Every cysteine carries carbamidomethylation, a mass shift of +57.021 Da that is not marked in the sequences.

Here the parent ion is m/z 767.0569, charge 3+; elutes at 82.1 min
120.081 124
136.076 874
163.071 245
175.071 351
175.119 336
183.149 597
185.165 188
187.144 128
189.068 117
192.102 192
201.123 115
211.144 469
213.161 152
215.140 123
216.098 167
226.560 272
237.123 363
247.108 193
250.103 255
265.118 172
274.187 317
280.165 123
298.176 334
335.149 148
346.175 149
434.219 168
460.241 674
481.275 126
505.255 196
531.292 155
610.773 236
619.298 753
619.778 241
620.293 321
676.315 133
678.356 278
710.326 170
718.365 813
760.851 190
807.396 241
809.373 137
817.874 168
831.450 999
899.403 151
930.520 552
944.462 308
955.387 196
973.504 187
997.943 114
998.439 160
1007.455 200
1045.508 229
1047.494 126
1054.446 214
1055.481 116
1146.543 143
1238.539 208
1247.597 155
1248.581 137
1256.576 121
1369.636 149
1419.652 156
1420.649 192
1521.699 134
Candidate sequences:
1) GMESGGHIGEVTTLVLVNAVCR	confident, 99%
PTMs: only the fixed ones
Precursor mass error: +1.2 ppm
Bond coverage: 10 of 21
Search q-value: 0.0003
Protein's organism: Fervidobacterium pennivorans
Observed mass: 2298.149 Da
Order not fixed by the main ion series: G1-M2, E3-E10, V11-L14
Ion assignments:
| m/z | ion |
|---|---|
| 175.12 | y1 |
| 189.07 | b2 |
| 335.15 | y2 |
| 434.22 | y3 |
| 505.26 | y4 |
| 619.30 | y5 |
| 619.78 | b13-H2O++ |
| 676.32 | b14-H2O++ |
| 718.37 | y6 |
| 831.45 | y7 |
| 930.52 | y8 |
| 955.39 | b10 |
| 1238.54 | b13-H2O |
| 1369.64 | b14 |

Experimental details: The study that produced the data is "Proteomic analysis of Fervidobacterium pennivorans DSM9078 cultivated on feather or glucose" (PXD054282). Species sampled: Fervidobacterium pennivorans DSM 9078. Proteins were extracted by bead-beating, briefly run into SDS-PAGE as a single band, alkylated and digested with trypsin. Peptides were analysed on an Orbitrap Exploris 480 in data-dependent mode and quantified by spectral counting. Sample details: strain: DSM 9078; genome: CP003260. The protein sample was treated with trypsin for digestion. The experiment used Orbitrap Exploris 480 as its mass spectrometer.